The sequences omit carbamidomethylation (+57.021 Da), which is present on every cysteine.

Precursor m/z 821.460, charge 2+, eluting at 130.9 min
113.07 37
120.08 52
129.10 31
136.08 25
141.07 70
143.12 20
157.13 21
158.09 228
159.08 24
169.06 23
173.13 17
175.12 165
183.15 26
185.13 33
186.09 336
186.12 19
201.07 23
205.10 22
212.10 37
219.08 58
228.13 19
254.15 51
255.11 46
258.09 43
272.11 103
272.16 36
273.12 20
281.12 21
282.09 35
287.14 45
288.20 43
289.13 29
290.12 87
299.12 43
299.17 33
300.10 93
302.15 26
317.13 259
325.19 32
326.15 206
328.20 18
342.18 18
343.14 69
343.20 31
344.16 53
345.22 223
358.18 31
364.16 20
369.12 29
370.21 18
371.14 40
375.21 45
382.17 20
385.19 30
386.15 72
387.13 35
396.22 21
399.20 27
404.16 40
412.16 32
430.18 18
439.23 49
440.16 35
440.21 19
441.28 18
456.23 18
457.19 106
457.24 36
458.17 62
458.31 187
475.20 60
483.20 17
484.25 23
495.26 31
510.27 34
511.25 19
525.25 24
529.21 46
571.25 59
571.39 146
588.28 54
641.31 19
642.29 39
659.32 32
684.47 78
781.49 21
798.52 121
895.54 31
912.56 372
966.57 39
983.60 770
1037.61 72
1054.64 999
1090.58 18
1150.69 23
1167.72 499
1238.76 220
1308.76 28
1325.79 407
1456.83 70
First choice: NAMSALAANNLLLGLR
Confidence in the match: 99%
PTMs: none
Monoisotopic mass: 1640.9032 Da
Intensity explained: 81%
From protein: Glyoxylate reductase/hydroxypyruvate reductase (grhprb, A0A8C4IWT2)
Residues: 334-349
Interpreted peaks: 141.07 [internal SA-H2O], 157.13 [internal AL-CO], 158.09 [a2], 159.08 [internal SA], 169.06 [b2-NH3], 175.12 [y1], 185.13 [internal AL], 186.09 [b2], 201.07 [internal MS-H2O], 219.08 [internal MS], 228.13 [internal NL], 254.15 [internal SAL-H2O], 272.11 [internal AMS-H2O], 272.16 [internal SAL], 288.20 [y2], 289.13 [a3], 290.12 [internal AMS], 299.12 [b3-H2O], 300.10 [b3-NH3], 317.13 [b3], 328.20 [y3-NH3], 342.18 [internal NNL], 343.20 [internal SALA], 345.22 [y3], 370.21 [internal LAAN], 386.15 [b4-H2O], 387.13 [b4-NH3], 404.16 [b4], 441.28 [y4-NH3], 457.19 [b5-H2O], 458.17 [b5-NH3], 458.31 [y4], 475.20 [b5], 571.25 [b6-NH3], 571.39 [y5], 588.28 [b6], 641.31 [b7-H2O], 642.29 [b7-NH3], 659.32 [b7], 684.47 [y6], 781.49 [y7-NH3], 798.52 [y7], 895.54 [y8-NH3], 912.56 [y8], 966.57 [y9-NH3], 983.60 [y9], 1037.61 [y10-NH3], 1054.64 [y10], 1150.69 [y11-NH3], 1167.72 [y11], 1238.76 [y12], 1308.76 [y13-NH3], 1325.79 [y13], 1456.83 [y14]

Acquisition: The sample originates from Dicentrarchus labrax. Experimental condition: material: liver; time: 85 days of feeding. Digestion enzyme: trypsin. Acquisition instrument: Q Exactive.